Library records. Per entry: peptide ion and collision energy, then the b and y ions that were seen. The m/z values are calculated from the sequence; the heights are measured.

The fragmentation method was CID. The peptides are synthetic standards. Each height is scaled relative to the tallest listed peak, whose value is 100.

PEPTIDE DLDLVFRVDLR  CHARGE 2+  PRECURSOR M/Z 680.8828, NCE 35
```
229.1183  2 = b2
288.2030  59 = y2
344.1452  5 = b3
403.2299  2 = y3
457.2293  2 = b4
502.2984  3 = y4
509.3138  50 = y8^2
556.2977  2 = b5
566.8273  5 = y9^2
593.8270  1 = b10^2
623.3693  51 = y10^2
658.3995  6 = y5
805.4679  2 = y6
859.4672  2 = b7
904.5363  2 = y7
958.5356  10 = b8
1073.5626  100 = b9
1186.6466  5 = b10
```

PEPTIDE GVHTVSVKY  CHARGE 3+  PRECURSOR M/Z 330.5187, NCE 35
```
157.0972  4 = b2
182.0812  4 = y1
205.1259  4 = y3^2
247.6397  44 = b5^2
248.6419  62 = y4^2
291.1557  8 = b6^2
294.1561  1 = b3
298.1761  1 = y5^2
310.1761  19 = y2
348.7000  2 = y6^2
395.2037  5 = b4
404.7374  3 = b8^2
409.2445  33 = y3
417.2294  27 = y7^2
466.7636  3 = y8^2
494.2722  14 = b5
496.2766  100 = y4
581.3042  2 = b6
```

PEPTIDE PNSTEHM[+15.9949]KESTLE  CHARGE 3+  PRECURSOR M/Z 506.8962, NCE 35
```
148.0604  6 = y1
212.1030  5 = b2
261.1445  4 = y2
299.1350  2 = b3
333.6457  7 = b6^2
362.1922  2 = y3
400.1827  2 = b4
407.1634  9 = b7^2
427.2022  14 = y7^2
449.2242  54 = y4
471.2109  3 = b8^2
495.7317  14 = y8^2
529.2253  4 = b5
535.7322  6 = b9^2
560.2530  7 = y9^2
578.2668  2 = y5
579.2482  7 = b10^2
610.7768  2 = y10^2
629.7720  14 = b11^2
654.2928  50 = y11^2
666.2842  7 = b6
686.3141  100 = b12^2
706.3618  5 = y6
711.3143  31 = y12^2
813.3196  2 = b7
853.3972  4 = y7
```

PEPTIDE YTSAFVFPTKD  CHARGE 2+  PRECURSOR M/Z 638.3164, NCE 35
```
262.1397  6 = y2
265.1183  20 = b2
363.1874  3 = y3
423.1874  6 = b4
427.2263  2 = y7^2
460.2402  86 = y4
506.2609  6 = y9^2
556.7848  5 = y10^2
570.2559  16 = b5
571.7977  12 = b10^2
607.3086  100 = y5
669.3243  41 = b6
706.3770  35 = y6
816.3926  32 = b7
853.4454  40 = y7
913.4454  2 = b8
924.4825  7 = y8
1011.5146  60 = y9
1014.4931  15 = b9
1112.5623  3 = y10
1142.5880  1 = b10
```

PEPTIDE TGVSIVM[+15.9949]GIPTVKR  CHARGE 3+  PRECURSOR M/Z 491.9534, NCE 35
```
159.0764  7 = b2
258.1448  12 = b3
300.6950  11 = y5^2
345.1768  3 = b4
385.7478  3 = y7^2
458.2609  5 = b5
459.2655  7 = y8^2
508.7997  25 = y9^2
557.3293  2 = b6
565.3417  13 = y10^2
600.3828  18 = y5
608.8577  100 = y11^2
658.3920  61 = y12^2
686.9027  22 = y13^2
761.3862  3 = b8
874.4703  2 = b9
```

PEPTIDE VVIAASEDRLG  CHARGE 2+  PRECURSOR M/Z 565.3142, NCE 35
```
189.1234  6 = y2
199.1441  19 = b2
312.2282  17 = b3
338.6667  2 = y6^2
345.2245  5 = y3
374.1852  1 = y7^2
383.2653  21 = b4
409.7038  5 = y8^2
454.3024  29 = b5
460.2514  22 = y4
466.2458  69 = y9^2
471.2562  67 = b9^2
515.7800  2 = y10^2
527.7982  100 = b10^2
541.3344  13 = b6
589.2940  24 = y5
670.3770  8 = b7
676.3260  65 = y6
747.3632  52 = y7
785.4039  5 = b8
818.4003  47 = y8
931.4843  48 = y9
941.5051  56 = b9
```

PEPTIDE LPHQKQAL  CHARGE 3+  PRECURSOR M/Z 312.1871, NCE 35
```
132.1019  2 = y1
294.1792  2 = y5^2
348.2030  2 = b3
362.7086  3 = y6^2
402.2298  9 = b7^2
411.2350  100 = y7^2
```

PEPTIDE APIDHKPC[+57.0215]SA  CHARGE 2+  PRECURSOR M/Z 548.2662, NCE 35
```
169.0972  3 = b2
282.1812  4 = b3
337.1176  3 = y3
350.1658  7 = y6^2
397.2082  32 = b4
407.6793  8 = y7^2
434.1704  32 = y4
460.2263  18 = b8^2
464.2213  21 = y8^2
503.7424  34 = b9^2
512.7477  100 = y9^2
534.2671  17 = b5
562.2654  20 = y5
662.3621  19 = b6
699.3243  45 = y6
759.4148  1 = b7
814.3512  28 = y7
927.4353  15 = y8
```

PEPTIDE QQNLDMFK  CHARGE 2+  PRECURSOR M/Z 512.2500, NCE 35
```
147.1128  2 = y1
257.1244  3 = b2
294.1812  14 = y2
384.1915  2 = y6^2
425.2217  25 = y3
448.2207  2 = y7^2
484.2514  4 = b4
540.2487  100 = y4
599.2784  3 = b5
653.3327  10 = y5
767.3756  23 = y6
877.3873  7 = b7
895.4342  9 = y7
```